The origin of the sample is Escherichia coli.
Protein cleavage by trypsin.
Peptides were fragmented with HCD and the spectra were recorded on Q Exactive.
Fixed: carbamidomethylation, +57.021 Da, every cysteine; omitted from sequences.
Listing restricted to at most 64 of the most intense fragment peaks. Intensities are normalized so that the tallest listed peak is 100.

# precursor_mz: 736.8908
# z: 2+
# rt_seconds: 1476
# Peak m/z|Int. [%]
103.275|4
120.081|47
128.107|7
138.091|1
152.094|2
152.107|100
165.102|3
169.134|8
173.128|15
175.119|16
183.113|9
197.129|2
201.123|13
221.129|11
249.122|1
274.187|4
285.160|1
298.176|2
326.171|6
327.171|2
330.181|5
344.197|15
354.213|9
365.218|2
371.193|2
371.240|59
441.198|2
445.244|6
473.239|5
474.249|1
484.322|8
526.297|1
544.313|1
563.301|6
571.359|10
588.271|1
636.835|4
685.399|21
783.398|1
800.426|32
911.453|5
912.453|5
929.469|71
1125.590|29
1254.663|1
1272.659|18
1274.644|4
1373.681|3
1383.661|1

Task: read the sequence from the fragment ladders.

Neutral mass 1471.767 Da (precursor m/z 736.8908, 2+).

y ladder (C-terminus first), start = water + proton (19.018):
y1 175.119: +156.101 = R
y2 274.187: +99.068 = V
y3 371.240: +97.053 = P
y4 484.322: +113.082 = L/I
y5 571.359: +87.037 = S
y6 685.399: +114.040 = N
y7 800.426: +115.027 = D
y8 929.469: +129.043 = E
y? 1125.590: +196.121 = a gap, perhaps P + V
y? 1272.659: +147.069 = F
Subtract the last y ion from the whole peptide (MH+): 200.12 = a gap, perhaps L/I + S, or T + V

b series | from N-terminus | start H+ (1.007):
b2 201.123: +200.116 = a gap, perhaps L/I + S, or T + V
b? 544.313: +343.190 = a gap, not read here

The steps fix [200.116]F[196.121]EDNSLPVR, where a mass stands for residues that they leave open. L = Leu or Ile.

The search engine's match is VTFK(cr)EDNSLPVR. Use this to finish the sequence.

The gap of 200.116 is VT, calculated 200.116.
The gap of 196.121 is K(cr), calculated 196.121.
Calculated mass 1471.767 Da; observed 1471.767 Da.

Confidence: 99%
Identified fragments:
- 120.081: imm. F
- 169.134: internal PV-CO
- 173.128: a2
- 175.119: y1
- 183.113: b2-H2O
- 197.129: internal PV
- 201.123: b2
- 221.129: internal TF-CO
- 249.122: internal TF
- 274.187: y2
- 298.176: internal SLP
- 326.171: internal K(cr)E
- 330.181: b3-H2O
- 344.197: internal FK(cr)
- 354.213: y3-NH3
- 371.240: y3
- 441.198: internal K(cr)ED
- 445.244: internal TFK(cr)
- 473.239: internal FK(cr)E
- 484.322: y4
- 526.297: b4-H2O
- 544.313: b4
- 563.301: y9^2+
- 571.359: y5
- 636.835: y10^2+
- 685.399: y6
- 783.398: y7-NH3
- 800.426: y7
- 911.453: y8-H2O
- 912.453: y8-H2O iso1
- 929.469: y8
- 1125.590: y9
- 1272.659: y10